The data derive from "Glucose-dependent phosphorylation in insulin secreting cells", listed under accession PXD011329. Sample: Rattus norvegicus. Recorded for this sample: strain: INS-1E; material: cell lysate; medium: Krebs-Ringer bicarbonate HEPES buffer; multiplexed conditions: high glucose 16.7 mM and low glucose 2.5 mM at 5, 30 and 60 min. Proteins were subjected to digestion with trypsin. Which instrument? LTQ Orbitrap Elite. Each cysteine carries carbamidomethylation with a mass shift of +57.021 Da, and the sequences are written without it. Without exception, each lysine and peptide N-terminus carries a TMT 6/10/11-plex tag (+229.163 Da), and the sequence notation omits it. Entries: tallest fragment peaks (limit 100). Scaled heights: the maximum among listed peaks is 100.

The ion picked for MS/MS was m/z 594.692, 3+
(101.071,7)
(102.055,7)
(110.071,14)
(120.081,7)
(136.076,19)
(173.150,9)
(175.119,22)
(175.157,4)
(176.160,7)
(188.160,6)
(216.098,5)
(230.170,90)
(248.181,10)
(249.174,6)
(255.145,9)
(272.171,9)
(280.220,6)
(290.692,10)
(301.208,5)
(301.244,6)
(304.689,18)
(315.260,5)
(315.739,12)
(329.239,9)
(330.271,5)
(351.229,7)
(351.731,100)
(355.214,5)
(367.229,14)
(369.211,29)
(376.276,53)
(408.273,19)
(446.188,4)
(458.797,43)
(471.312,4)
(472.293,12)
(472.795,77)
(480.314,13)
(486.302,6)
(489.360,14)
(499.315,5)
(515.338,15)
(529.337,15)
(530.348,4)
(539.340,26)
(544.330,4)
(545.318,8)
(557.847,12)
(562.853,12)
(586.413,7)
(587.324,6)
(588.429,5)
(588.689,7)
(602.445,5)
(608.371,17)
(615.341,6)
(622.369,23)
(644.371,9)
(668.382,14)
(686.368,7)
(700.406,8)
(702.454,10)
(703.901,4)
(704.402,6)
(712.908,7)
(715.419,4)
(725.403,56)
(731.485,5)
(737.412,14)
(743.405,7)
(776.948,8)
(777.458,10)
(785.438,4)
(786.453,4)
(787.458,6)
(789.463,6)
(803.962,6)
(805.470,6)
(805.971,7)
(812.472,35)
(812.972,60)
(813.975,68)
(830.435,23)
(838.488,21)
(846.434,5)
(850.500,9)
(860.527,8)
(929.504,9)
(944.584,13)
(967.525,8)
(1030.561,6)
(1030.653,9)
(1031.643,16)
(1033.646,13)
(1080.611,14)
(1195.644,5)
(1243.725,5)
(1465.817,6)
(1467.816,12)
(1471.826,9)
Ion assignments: E immonium at 102.055, Y immonium at 136.076, whole tag at 230.170, b2 2+ at 351.731, y1 at 376.276, b3 2+ at 408.273, b4 2+ at 472.795, b5 2+ at 529.337, y2 at 539.340, b6 2+ at 557.847, p-H2O 3+ at 588.689, b7 2+ at 622.369, y3 at 668.382, b2 at 702.454, b8 2+ at 703.901, b8 2+ 13C at 704.402, y4 at 725.403, y5 at 838.488, b4 at 944.584, y6 at 967.525, y7 at 1080.611, y8 at 1195.644, b7 at 1243.725
Sequence: KDLEIGEYK - 99%
PTMs: only the fixed ones; Elemental formula: C73[13C]12H139N14[15N]3O23; Monoisotopic mass: 1781.0543 Da; Share of listed intensity explained: 42%; Species: Rattus norvegicus; Precursor neutral mass: 1781.054 Da; Order not fixed by the main ion series: none